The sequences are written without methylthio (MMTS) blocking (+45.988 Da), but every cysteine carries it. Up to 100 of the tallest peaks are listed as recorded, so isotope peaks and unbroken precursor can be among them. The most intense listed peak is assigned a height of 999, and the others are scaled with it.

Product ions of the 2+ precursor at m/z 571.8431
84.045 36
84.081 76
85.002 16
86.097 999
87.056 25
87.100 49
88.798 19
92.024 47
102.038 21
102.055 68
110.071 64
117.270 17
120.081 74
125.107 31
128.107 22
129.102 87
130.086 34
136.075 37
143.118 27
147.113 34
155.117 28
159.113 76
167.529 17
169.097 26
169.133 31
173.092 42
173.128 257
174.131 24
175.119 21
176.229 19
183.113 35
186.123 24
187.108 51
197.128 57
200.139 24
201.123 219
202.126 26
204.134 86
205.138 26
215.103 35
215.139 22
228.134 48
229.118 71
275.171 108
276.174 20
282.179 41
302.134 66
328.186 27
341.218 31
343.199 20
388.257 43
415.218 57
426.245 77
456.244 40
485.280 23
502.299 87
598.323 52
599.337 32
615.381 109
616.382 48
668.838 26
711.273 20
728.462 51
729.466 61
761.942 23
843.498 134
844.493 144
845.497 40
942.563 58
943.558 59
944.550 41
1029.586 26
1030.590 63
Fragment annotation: 86.097 (imm L/I); 173.128 (a_2); 201.123 (b_2); 843.498 (y_8); 615.381 (y_6); 275.171 (y_3); 129.102 (y_1-H2O); 502.299 (y_5); 204.134 (y_2); 84.081 (imm K-NH3); 229.118 (internal DL); 302.134 (internal SVD); 943.558 (y_9 isotope); 942.563 (y_9); 415.218 (b_4); 728.462 (y_7); 187.108 (y_2-NH3); 87.100 (imm L/I isotope); 616.382 (y_6 isotope); 228.134 (internal LN); 388.257 (y_4); 282.179 (b_3-H2O); 456.244 (internal DLLN); 183.113 (b_2-H2O); 215.103 (internal VD); 130.086 (y_1-NH3); 147.113 (y_1); 341.218 (internal LLN); 328.186 (internal VDL); 202.126 (b_2 isotope); 1029.586 (y_10); 205.138 (y_2 isotope); 87.056 (imm N); 174.131 (a_2 isotope); 186.123 (y_2-H2O); 200.139 (internal LN-CO); 276.174 (y_3 isotope)
Rank 1: LSVDLLNLAGK
P(correct): 0.99
Modified residues: none; Molecular formula: C51H91N13O16; Theoretical neutral mass: 1141.6707 Da; Explained intensity: 69%; Bonds covered: 10 of 10; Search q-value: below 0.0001; Species: Diaphorina citri; Measured neutral mass: 1141.672 Da

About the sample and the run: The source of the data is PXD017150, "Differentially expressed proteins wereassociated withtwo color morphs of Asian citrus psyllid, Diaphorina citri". Biological source: Diaphorina citri. The enzyme used for digestion was trypsin. For these measurements the instrument was Q Exactive.